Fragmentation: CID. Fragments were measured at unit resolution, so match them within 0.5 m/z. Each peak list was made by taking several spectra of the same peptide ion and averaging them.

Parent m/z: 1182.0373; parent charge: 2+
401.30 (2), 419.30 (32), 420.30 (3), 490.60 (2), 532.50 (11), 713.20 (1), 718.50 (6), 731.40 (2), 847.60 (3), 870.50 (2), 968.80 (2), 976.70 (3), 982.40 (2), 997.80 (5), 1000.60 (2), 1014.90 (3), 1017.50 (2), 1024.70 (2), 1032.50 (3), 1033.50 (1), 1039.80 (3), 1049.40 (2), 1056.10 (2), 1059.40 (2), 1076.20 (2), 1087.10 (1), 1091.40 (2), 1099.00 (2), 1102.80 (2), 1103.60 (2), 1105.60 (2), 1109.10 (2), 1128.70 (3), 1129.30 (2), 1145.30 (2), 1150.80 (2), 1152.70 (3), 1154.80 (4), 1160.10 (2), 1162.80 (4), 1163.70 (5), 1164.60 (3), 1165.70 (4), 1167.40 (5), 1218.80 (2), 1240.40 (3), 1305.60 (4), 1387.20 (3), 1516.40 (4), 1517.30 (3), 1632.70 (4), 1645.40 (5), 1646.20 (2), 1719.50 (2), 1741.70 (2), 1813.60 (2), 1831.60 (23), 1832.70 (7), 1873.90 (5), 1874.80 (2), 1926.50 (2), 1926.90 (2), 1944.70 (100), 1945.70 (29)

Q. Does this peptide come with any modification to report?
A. Yes, the peptide is modified: cyclisation to pyroglutamate on Q1.

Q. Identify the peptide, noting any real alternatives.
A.
1. Q[Gln->pyro-Glu]TSQESSPTESLEEEWIPFR 99%

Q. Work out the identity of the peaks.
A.
- y3, 419.30
- y3 M+1, 420.30
- y4, 532.50
- y5, 718.50
- y6, 847.60
- y17++, 1032.50
- y18++, 1076.20
- y8, 1105.60
- b11, 1145.30
- b12-H2O, 1240.40
- y10, 1305.60
- b14, 1516.40
- b14 M+1, 1517.30
- y13, 1632.70
- b16, 1831.60
- b16 M+1, 1832.70
- b17-H2O, 1926.90
- b17, 1944.70
- b17 M+1, 1945.70

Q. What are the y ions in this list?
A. y3, y4, y5, y6, y8, y10, y13, y17 and y18.